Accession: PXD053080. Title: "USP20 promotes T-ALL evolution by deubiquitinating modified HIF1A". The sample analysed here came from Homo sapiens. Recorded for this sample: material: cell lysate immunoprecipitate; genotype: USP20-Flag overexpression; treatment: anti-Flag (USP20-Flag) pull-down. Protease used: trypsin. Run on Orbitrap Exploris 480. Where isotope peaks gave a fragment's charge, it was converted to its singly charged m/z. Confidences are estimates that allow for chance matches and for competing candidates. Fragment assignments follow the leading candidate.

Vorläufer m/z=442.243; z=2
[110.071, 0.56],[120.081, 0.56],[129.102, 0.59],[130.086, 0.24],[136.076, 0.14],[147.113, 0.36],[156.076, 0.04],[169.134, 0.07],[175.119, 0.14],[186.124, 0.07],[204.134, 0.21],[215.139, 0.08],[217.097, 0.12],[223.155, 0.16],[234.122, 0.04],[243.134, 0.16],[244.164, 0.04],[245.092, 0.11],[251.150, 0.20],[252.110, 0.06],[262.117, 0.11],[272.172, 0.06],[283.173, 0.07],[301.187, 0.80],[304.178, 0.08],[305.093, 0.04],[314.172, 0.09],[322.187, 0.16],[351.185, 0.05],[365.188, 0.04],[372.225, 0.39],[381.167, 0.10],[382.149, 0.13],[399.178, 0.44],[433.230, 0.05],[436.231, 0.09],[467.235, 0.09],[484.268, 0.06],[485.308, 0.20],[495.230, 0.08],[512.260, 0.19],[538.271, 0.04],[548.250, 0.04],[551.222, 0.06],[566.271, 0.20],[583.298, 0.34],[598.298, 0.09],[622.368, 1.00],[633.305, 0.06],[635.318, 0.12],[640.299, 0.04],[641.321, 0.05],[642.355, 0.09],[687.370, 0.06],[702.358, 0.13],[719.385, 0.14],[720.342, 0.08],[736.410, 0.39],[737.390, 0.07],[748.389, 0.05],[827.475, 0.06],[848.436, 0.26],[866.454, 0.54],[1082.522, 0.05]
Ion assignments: 147.11 = y1; 204.13 = y2; 301.19 = y3; 372.23 = y4; 485.31 = y5; 622.37 = y6; 736.41 = y7; 262.12 = b2; 399.18 = b3; 512.26 = b4; 583.30 = b5; 129.10 = y1-H2O; 130.09 = y1-NH3; 186.12 = y2-H2O; 719.39 = y7-NH3; 245.09 = b2-NH3; 381.17 = b3-H2O; 382.15 = b3-NH3; 495.23 = b4-NH3; 566.27 = b5-NH3; 720.34 = b7-NH3; 234.12 = a2; 484.27 = a4; 223.16 = int. HL-CO; 251.15 = int. HL; 252.11 = int. NH; 322.19 = int. HLA; 436.23 = int. NHLA; 110.07 = imm(H); 120.08 = imm(F)
Putative IDs: {"FNHLAPGK": "confident"}
Modifications: none
Chemical formula: C41H62N12O10
Calculated monoisotopic mass: 882.4712 Da
Share of listed intensity explained: 72%
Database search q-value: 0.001
Protein match: E3 ubiquitin-protein ligase HERC2 (HERC2, O95714)
Observed mass: 882.471 Da
Stretches of unproven order: none